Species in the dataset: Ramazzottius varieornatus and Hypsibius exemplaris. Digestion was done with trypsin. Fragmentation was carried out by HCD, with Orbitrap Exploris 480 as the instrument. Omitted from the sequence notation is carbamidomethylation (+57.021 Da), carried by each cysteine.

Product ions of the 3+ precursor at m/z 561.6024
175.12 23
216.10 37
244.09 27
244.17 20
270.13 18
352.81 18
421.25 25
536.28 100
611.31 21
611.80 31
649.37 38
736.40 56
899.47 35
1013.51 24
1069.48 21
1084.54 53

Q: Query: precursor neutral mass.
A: First m/z − 1.00728, then × 3: 1681.785 Da.

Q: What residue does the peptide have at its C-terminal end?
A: It is arginine (R).

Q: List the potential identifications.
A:
* NEFAHANYSLDFVR | very high, 99%

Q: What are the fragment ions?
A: [(175.12, "y1+"), (421.25, "y3+"), (536.28, "y4+"), (649.37, "y5+"), (736.40, "y6+"), (899.47, "y7+"), (1013.51, "y8+"), (1084.54, "y9+"), (611.31, "y10++"), (244.09, "b2+"), (216.10, "a2+")]

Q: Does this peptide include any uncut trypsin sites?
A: No missed sites.